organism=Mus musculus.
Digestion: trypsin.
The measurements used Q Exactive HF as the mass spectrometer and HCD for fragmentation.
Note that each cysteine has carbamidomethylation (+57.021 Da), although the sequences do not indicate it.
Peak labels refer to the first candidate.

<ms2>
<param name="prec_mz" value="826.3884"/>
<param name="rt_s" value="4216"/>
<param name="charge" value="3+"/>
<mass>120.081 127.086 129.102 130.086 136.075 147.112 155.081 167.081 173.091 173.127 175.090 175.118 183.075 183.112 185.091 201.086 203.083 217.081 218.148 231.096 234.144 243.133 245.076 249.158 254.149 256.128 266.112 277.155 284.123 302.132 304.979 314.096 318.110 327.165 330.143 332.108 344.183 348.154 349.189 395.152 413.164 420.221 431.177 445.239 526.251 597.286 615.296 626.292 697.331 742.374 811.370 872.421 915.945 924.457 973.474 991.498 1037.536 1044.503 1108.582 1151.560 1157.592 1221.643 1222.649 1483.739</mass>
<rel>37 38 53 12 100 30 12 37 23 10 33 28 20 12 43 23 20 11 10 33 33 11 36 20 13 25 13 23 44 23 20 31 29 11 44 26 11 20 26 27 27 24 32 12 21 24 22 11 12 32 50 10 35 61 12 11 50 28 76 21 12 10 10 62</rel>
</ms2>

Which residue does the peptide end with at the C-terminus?
K, that is, lysine.

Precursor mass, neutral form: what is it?
The neutral mass is 2476.143 Da, from (m/z − 1.00728) × 3.

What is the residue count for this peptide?
The peptide is 23 residues long.

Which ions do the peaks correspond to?
m/z 147.11: y1 +K
m/z 234.14: y2 +S
m/z 420.22: y3 +W
m/z 872.42: y7
m/z 973.47: y8 +T
m/z 1044.50: y9 +A
m/z 1157.59: y10 +I
m/z 1483.74: y14
m/z 742.37: y14++
m/z 915.95: y17++ +PSY
m/z 203.08: b2 +AM
m/z 318.11: b3 +D
m/z 129.10: y1-H2O
m/z 130.09: y1-NH3
m/z 175.09: a2
m/z 256.13: int. PGT
m/z 314.10: int. DES-H2O
m/z 327.17: int. PGTA
m/z 330.14: int. PSY-H2O
m/z 332.11: int. DES
m/z 348.15: int. PSY
m/z 136.08: imm(Y)

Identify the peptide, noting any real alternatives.
AMDESIPSYPGTAIATHDSIWSK (99%)